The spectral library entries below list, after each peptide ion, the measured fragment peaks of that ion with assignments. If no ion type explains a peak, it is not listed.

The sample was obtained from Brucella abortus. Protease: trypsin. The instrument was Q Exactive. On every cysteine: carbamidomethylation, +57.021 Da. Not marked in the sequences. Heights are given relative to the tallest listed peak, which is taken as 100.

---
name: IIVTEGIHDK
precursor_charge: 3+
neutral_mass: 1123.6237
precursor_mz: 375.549
msms:
- [129.1027, 17, "y1-H2O"]
- [130.0864, 12, "y1-NH3"]
- [147.1133, 36, "y1"]
- [173.1293, 35, "internal VT-CO"]
- [183.1131, 11, "internal VT-H2O"]
- [185.1652, 43, "internal IV-CO"]
- [199.1810, 93, "a2"]
- [201.1239, 32, "internal VT"]
- [203.1028, 16, "internal TE-CO"]
- [213.1602, 13, "internal IV"]
- [227.1763, 17, "b2"]
- [231.0981, 9, "internal TE"]
- [253.0930, 32, "internal HD"]
- [262.1396, 20, "y2"]
- [308.1718, 6, "internal GIH"]
- [340.6711, 4, "y6-H2O(2+)"]
- [381.1874, 10, "y3-H2O"]
- [399.1989, 49, "y3"]
- [423.1989, 9, "internal GIHD"]
- [437.2134, 10, "internal EGIH"]
- [512.2842, 5, "y4"]
- [569.3054, 57, "y5"]
- [680.3403, 18, "y6-H2O"]
- [698.3481, 45, "y6"]
- [781.3834, 10, "y7-H2O"]
- [799.3969, 100, "y7"]
- [898.4632, 9, "y8"]
Certainty: 0.99

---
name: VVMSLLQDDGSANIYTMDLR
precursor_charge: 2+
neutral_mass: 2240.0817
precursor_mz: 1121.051
msms:
- [171.1490, 24, "a2"]
- [175.1194, 9, "y1"]
- [199.1452, 38, "b2"]
- [219.0804, 7, "internal MS"]
- [288.2037, 100, "y2"]
- [330.1823, 8, "b3"]
- [332.1632, 9, "internal MSL"]
- [403.2310, 20, "y3"]
- [417.2141, 9, "b4"]
- [512.2853, 10, "b5-H2O"]
- [530.3016, 19, "b5"]
- [534.2726, 8, "y4"]
- [635.3167, 33, "y5"]
- [798.3828, 49, "y6"]
- [911.4717, 18, "y7"]
- [1025.5150, 19, "y8"]
- [1096.5403, 28, "y9"]
- [1183.5594, 8, "y10"]
- [1240.5861, 49, "y11"]
- [1355.6151, 43, "y12"]
- [1470.6639, 80, "y13"]
- [1580.7073, 8, "y14-H2O"]
- [1581.6794, 30, "y14-NH3"]
- [1598.6987, 65, "y14"]
- [1711.7897, 56, "y15"]
Certainty: 0.99

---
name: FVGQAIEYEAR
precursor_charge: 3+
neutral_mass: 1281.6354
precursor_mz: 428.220
msms:
- [120.0814, 68, "F immonium"]
- [136.0766, 49, "Y immonium"]
- [158.0937, 10, "y1-NH3"]
- [175.1197, 38, "y1"]
- [186.0880, 27, "internal GQ"]
- [229.1307, 7, "b2-H2O"]
- [246.1586, 97, "y2"]
- [257.1252, 34, "internal GQA"]
- [285.1572, 13, "internal VGQ"]
- [356.1948, 10, "internal VGQA"]
- [357.1920, 9, "y3-H2O"]
- [375.2016, 36, "y3"]
- [432.2253, 21, "b4"]
- [475.2658, 23, "a5"]
- [503.2635, 24, "b5"]
- [538.2631, 88, "y4"]
- [649.2944, 32, "y5-H2O"]
- [667.3079, 100, "y5"]
- [780.3887, 9, "y6"]
Certainty: 0.99

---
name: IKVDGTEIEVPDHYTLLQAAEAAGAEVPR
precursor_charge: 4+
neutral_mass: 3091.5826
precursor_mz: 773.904
msms:
- [136.0768, 7, "Y immonium"]
- [272.1721, 12, "y2"]
- [371.2399, 11, "y3"]
- [500.2829, 22, "y4"]
- [571.3217, 23, "y5"]
- [628.3419, 100, "y6"]
- [699.3840, 47, "y7"]
- [770.4149, 29, "y8"]
- [849.4246, 10, "b15(2+)"]
- [897.4622, 22, "b16-NH3(2+)"]
- [899.4550, 12, "y9"]
- [905.9713, 48, "b16(2+)"]
- [962.4999, 28, "b17(2+)"]
- [963.0061, 42, "b17(2+) isotope"]
- [968.4836, 8, "b9-NH3"]
- [970.5089, 11, "y10"]
- [1026.5303, 10, "b18(2+)"]
- [1062.0549, 9, "b19(2+)"]
Certainty: 0.99

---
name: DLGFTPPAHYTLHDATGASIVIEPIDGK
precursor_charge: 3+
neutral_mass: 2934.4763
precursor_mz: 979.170
msms:
- [120.0815, 18, "F immonium"]
- [177.1030, 6, "internal GF-CO"]
- [201.1240, 42, "a2"]
- [204.1351, 19, "y2"]
- [205.0975, 5, "internal GF"]
- [229.1187, 31, "b2"]
- [286.1402, 48, "b3"]
- [319.1616, 20, "y3"]
- [326.1720, 12, "internal PID"]
- [405.2141, 12, "a4"]
- [433.2077, 12, "b4"]
- [511.2875, 12, "y5-H2O"]
- [516.2454, 5, "b5-H2O"]
- [529.2993, 100, "y5"]
- [534.2587, 17, "b5"]
- [631.3047, 4, "b6"]
- [640.3289, 15, "y6-H2O"]
- [658.3442, 21, "y6"]
- [771.4272, 25, "y7"]
- [818.8901, 4, "b15(2+)"]
- [870.4883, 32, "y8"]
- [967.9562, 10, "b19-H2O(2+)"]
- [968.4562, 13, "b19-H2O(2+) isotope"]
- [976.9688, 5, "b19(2+)"]
- [983.5750, 11, "y9"]
- [1024.5012, 9, "b20-H2O(2+)"]
- [1070.6219, 17, "y10"]
- [1141.6478, 9, "y11"]
- [1153.0950, 10, "y22(2+)"]
- [1193.0983, 5, "y23-NH3(2+)"]
- [1198.6620, 14, "y12"]
- [1201.6351, 37, "y23(2+)"]
- [1252.1504, 5, "y24(2+)"]
- [1252.6390, 9, "b24(2+)"]
- [1299.7175, 11, "y13"]
- [1370.7477, 9, "y14"]
Certainty: 0.99

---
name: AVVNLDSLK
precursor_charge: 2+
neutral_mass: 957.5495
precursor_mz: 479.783
msms:
- [129.1030, 7, "y1-H2O"]
- [130.0865, 6, "y1-NH3"]
- [143.1183, 100, "a2"]
- [147.1128, 12, "y1"]
- [199.1448, 1, "internal VV"]
- [200.1391, 4, "internal NL-CO"]
- [201.1243, 2, "internal SL"]
- [214.1192, 15, "internal VN"]
- [228.1334, 7, "internal NL"]
- [260.1961, 6, "y2"]
- [270.1813, 1, "b3"]
- [298.1386, 5, "internal LDS-H2O"]
- [316.1494, 4, "internal LDS"]
- [327.2049, 1, "internal VNL"]
- [329.2192, 1, "y3-H2O"]
- [343.1616, 2, "internal NLD"]
- [347.2276, 20, "y3"]
- [430.1944, 4, "internal NLDS"]
- [442.2294, 2, "internal VNLD"]
- [462.2558, 18, "y4"]
- [557.3295, 1, "y5-H2O"]
- [575.3428, 21, "y5"]
- [595.3049, 5, "b6-NH3"]
- [672.3597, 12, "y6-NH3"]
- [689.3834, 52, "y6"]
- [770.4349, 2, "y7-H2O"]
- [771.4255, 4, "y7-NH3"]
- [788.4536, 91, "y7"]
Certainty: 0.99